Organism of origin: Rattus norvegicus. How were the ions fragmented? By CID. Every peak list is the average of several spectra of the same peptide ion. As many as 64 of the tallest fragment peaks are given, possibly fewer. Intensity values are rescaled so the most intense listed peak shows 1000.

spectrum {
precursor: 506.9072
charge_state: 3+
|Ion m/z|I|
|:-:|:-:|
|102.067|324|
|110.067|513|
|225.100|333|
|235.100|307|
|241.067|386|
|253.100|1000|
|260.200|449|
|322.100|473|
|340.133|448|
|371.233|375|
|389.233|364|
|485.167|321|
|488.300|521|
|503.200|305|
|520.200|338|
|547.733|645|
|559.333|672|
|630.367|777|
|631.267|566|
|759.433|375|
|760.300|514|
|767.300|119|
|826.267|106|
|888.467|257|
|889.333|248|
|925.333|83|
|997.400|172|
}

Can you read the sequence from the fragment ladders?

Charge 3+ and m/z 506.9072 put the neutral mass of the precursor at 1517.700 Da.

y series from the C-terminal end, starting value H2O + H+ (19.018):
y2 260.200: +241.182 = a gap, perhaps K + L/I
y3 389.233: +129.033 = E
y4 488.300: +99.067 = V
y5 559.333: +71.033 = A
y6 630.367: +71.034 = A
y8 888.467: +258.100 = a gap consistent with E + E
What remains between the final y ion and the whole peptide (MH+)? 630.24 = a gap, not read here

b series, read from the N-terminus, beginning at a proton (1.007):
b2 253.100: +252.093 = a gap, perhaps D + H
b3 340.133: +87.033 = S
b4 503.200: +163.067 = Y
b5 631.267: +128.067 = Q
b6 760.300: +129.033 = E
b7 889.333: +129.033 = E

Partial sequence: [gap 252.093]SYQEEAAVE[gap 241.182].

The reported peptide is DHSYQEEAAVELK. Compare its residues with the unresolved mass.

252.093: DH, 252.086 by calculation
241.182: LK, 241.179 by calculation
Its calculated mass is 1517.700 Da, and the precursor gives 1517.700.

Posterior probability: 99%
Ions assigned: 253.100 b2; 630.367 y6; 559.333 y5; 631.267 b5; 488.300 y4; 760.300 b6; 260.200 y2; 340.133 b3; 759.433 y7; 371.233 y3-H2O; 389.233 y3; 225.100 a2; 485.167 b4-H2O; 503.200 b4; 888.467 y8; 889.333 b7